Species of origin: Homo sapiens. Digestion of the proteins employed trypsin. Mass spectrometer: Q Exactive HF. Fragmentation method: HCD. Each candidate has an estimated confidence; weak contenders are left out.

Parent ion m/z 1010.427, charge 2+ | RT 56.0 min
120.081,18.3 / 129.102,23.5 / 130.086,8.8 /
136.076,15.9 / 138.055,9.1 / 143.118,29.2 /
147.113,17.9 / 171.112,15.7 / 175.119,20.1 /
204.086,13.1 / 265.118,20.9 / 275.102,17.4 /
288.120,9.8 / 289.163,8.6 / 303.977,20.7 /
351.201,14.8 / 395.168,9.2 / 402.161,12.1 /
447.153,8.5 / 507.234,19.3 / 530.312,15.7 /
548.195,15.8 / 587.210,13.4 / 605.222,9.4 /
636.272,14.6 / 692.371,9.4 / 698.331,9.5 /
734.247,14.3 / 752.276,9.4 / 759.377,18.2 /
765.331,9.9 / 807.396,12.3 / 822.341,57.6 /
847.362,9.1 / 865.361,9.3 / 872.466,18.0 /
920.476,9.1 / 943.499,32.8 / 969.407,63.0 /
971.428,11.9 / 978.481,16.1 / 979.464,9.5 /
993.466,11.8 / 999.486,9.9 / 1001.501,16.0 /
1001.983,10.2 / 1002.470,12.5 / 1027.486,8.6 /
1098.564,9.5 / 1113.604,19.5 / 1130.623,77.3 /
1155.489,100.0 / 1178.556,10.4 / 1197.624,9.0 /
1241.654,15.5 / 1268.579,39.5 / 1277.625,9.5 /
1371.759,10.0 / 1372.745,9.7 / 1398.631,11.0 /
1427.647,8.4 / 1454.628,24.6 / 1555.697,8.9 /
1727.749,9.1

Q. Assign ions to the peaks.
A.
- y1, 175.12
- y2, 289.16
- y4, 507.23
- y5, 636.27
- y6, 765.33
- y7, 822.34
- y8, 969.41
- y9, 1155.49
- y10, 1268.58
- y12, 1454.63
- y13, 1555.70
- y15, 1727.75
- b7, 752.28
- b8, 865.36
- b2-H2O, 275.10
- b4-H2O, 447.15
- b5-H2O, 548.20
- b6-H2O, 605.22
- b8-H2O, 847.36
- a2, 265.12
- int(TGE), 288.12
- imm(F), 120.08
- imm(Y), 136.08

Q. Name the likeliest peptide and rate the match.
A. EYGDTGEIWFGEESMNR, very high, 99%
Looks chimeric with: AGGSASAM[Oxidation]LQPLLDNQVGFK, 2+, precursor 1010.52. Ions: y1 147.11, y3 351.20, y6 692.37, y7 807.40, y10 1130.62, y12 1371.76